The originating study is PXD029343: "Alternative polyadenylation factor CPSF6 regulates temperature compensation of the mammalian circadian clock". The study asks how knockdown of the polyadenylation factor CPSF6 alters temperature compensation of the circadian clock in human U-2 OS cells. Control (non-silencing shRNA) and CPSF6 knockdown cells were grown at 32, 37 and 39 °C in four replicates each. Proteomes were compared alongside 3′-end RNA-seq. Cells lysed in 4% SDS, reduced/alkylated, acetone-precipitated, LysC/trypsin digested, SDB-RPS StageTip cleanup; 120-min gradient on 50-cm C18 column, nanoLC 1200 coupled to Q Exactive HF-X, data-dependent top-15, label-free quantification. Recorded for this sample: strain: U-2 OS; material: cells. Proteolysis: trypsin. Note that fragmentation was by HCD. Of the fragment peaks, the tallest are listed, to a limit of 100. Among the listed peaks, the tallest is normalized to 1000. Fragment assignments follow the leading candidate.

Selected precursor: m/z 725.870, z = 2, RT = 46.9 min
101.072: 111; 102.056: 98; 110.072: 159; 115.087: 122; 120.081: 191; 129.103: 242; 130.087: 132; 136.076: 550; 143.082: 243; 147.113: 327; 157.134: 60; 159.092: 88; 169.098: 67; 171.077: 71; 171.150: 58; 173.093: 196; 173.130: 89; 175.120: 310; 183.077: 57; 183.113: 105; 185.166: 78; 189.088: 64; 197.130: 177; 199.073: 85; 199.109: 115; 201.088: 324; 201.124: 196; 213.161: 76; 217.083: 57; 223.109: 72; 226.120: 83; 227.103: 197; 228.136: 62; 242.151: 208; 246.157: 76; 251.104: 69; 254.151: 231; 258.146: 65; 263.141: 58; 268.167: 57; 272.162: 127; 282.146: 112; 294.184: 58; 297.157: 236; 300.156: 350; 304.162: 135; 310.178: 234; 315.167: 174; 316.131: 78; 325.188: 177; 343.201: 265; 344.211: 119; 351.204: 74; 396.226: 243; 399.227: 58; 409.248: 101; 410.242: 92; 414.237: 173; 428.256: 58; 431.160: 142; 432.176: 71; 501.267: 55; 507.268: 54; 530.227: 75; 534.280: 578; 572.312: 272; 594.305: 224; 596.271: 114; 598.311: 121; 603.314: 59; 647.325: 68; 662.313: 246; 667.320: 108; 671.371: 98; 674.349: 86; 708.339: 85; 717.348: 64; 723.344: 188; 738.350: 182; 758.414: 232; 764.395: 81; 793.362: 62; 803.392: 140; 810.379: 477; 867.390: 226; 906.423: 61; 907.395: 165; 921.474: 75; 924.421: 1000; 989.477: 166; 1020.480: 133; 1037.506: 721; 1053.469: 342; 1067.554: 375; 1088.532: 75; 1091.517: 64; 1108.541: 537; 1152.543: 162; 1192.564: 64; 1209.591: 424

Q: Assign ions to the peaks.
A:
102.056  E immonium
115.087  a_2
120.081  F immonium
143.082  b_2
175.120  y_1
242.151  b_3
246.157  y_2
254.151  internal-AVT-H2O
272.162  internal-AVT
297.157  internal-LNS-H2O
315.167  internal-LNS
325.188  b_4-H2O
343.201  b_4
396.226  b_5-H2O
414.237  b_5
507.268  y_4
594.305  y_5
723.344  y_6
810.379  y_7
907.395  y_8-NH3
924.421  y_8
1020.480  y_9-NH3
1037.506  y_9
1091.517  y_10-NH3
1108.541  y_10
1192.564  y_11-NH3
1209.591  y_11

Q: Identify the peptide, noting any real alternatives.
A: AAVTALNSESNFAR
Assignment confidence: 99%

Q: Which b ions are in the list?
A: b2, b3, b4 and b5.

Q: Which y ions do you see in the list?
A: y1, y2, y4, y5, y6, y7, y8, y9, y10 and y11.

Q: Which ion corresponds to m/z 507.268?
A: At m/z 507.268: y_4, corresponding to the last 4 residues (NFAR), charge 1+.